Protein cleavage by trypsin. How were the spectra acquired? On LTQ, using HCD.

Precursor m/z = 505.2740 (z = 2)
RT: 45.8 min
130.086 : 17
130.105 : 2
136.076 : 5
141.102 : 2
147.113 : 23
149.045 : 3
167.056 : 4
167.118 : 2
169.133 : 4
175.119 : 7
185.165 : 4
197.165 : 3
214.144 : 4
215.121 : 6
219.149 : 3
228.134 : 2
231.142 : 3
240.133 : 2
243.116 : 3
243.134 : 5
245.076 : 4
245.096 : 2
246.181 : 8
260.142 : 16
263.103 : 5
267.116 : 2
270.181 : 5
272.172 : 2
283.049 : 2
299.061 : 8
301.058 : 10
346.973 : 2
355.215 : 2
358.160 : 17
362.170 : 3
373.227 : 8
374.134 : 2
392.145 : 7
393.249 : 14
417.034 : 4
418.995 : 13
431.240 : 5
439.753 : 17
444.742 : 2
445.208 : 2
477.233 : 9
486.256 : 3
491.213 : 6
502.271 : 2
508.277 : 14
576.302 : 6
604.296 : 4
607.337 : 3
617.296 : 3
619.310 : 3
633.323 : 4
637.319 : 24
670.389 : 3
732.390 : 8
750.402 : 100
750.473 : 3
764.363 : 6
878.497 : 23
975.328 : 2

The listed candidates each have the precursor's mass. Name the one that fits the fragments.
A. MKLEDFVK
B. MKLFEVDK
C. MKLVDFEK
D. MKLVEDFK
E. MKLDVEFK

Option A. Count of matched b and y ions: 13 for A, 7 for B, 7 for C, 7 for D and 7 for E.

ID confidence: 99%
Fragment ions: 130.086 y1-NH3, 147.113 y1, 243.116 b2-NH3, 243.134 int. LE, 245.076 int. ED, 246.181 y2, 260.142 b2, 263.103 int. DF, 355.215 b3-H2O, 358.160 int. LED, 362.170 int. DFV, 373.227 b3, 374.134 int. EDF-H2O, 392.145 int. EDF, 393.249 y3, 431.240 y7-NH3++, 439.753 y7++, 486.256 int. KLED, 491.213 int. EDFV, 502.271 b4, 508.277 y4, 617.296 b5, 619.310 y5-H2O, 637.319 y5, 732.390 y6-H2O, 750.402 y6, 764.363 b6, 878.497 y7